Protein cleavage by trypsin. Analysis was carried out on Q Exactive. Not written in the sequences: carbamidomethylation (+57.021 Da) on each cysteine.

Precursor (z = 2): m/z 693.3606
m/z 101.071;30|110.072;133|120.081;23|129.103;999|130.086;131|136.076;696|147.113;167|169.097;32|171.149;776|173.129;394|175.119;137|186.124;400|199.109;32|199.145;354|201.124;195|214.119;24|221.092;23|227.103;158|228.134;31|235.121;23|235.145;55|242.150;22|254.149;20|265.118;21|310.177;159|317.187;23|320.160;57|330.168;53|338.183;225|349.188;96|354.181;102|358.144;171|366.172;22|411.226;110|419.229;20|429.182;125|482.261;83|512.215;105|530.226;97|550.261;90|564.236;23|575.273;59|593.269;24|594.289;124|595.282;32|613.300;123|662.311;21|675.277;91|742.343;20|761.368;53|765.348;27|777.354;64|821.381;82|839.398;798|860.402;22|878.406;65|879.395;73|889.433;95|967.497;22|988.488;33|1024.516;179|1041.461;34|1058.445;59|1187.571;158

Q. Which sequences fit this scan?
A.
#1 VVYGKPEMATYK, 99%

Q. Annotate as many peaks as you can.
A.
* 129.10 = y1-18
* 130.09 = y1-17
* 136.08 = immonium Y
* 147.11 = y1
* 171.15 = a2
* 186.12 = int(GK)
* 199.11 = int(PE-28)
* 199.15 = b2
* 221.09 = int(YG)
* 227.10 = int(PE)
* 265.12 = int(TY)
* 310.18 = y2
* 320.16 = int(VYG)
* 349.19 = int(YGK)
* 358.14 = int(PEM)
* 411.23 = y3
* 419.23 = b4
* 429.18 = int(PEMA)
* 482.26 = y4
* 530.23 = int(PEMAT)
* 594.29 = y10^2+
* 595.28 = y5-18
* 613.30 = y5
* 742.34 = y6
* 821.38 = y7-18
* 839.40 = y7
* 967.50 = y8
* 1024.52 = y9
* 1187.57 = y10

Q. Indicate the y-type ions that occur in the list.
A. y1, y2, y3, y4, y5, y6, y7, y8, y9 and y10.

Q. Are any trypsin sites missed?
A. Missed cleavages: none.